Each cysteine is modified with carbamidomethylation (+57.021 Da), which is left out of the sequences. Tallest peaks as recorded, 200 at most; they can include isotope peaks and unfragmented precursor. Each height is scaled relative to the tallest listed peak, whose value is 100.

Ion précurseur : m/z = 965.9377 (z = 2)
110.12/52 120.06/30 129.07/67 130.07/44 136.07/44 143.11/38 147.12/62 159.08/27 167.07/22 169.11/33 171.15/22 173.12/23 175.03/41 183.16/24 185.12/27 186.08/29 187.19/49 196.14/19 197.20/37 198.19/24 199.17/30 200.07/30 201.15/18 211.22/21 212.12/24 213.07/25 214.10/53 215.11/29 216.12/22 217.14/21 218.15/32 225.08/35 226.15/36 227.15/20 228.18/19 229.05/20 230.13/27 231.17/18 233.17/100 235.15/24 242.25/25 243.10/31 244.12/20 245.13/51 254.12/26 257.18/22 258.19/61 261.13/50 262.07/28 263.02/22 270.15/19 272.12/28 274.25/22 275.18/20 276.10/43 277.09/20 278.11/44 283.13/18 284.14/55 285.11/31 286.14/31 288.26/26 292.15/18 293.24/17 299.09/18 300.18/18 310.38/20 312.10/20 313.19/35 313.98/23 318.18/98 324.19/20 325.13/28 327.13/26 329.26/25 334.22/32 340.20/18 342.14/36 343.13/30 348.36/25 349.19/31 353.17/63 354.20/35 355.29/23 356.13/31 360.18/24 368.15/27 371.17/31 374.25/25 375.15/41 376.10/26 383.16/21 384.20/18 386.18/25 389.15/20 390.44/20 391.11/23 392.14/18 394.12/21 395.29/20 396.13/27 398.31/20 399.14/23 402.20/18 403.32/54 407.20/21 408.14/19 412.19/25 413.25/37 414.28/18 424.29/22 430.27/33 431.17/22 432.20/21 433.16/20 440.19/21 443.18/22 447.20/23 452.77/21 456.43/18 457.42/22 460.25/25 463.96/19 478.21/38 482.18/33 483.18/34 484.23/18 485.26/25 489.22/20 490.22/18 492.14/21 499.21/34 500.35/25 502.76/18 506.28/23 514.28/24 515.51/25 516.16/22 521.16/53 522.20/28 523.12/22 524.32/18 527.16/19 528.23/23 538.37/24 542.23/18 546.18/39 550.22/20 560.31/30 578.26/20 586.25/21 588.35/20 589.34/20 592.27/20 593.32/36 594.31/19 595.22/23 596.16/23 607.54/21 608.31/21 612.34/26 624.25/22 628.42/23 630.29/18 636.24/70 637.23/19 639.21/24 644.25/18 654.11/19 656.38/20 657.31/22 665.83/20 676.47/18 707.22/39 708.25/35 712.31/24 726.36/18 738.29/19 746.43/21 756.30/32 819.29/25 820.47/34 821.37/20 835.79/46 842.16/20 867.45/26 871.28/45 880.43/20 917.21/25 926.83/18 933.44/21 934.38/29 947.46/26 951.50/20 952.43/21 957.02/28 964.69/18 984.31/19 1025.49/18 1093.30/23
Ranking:
1. PYGIDESGKIDYDEMAK [90%]
PTMs: none
Precursor error: -3.0 ppm
Matched intensity: 16%
Bonds covered: 12 of 16
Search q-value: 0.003
Order taken from the database: P1-Y2, I4-D5, E6-G8
Explained peaks:
mz,ion
233.17,a2
318.18,b3
129.07,y1-H2O
147.12,y1
261.13,b2
871.28,y7
136.07,imm Y
546.18,b5
478.21,y4
413.25,b4-H2O
593.32,y5
756.30,y6
218.15,y2
243.10,b2-H2O
349.19,y3
957.02,prec-H2O^2
947.46,b9
460.25,y4-H2O
819.29,b8
528.23,b5-H2O
657.31,b6-H2O
594.31,y5 iso1

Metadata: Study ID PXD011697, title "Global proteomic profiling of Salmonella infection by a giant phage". The biological source of the sample is Salmonella phage SPN3US. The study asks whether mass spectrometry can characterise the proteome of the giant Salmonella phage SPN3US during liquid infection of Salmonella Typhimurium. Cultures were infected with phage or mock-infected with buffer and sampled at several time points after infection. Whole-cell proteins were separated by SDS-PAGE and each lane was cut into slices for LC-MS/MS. Sample details: material: cells; medium: M9CA medium with glucose. Enzyme used for proteolysis: trypsin. Source instrument: Orbitrap Fusion Lumos. Fragments were measured at unit resolution, so match them within 0.5 m/z.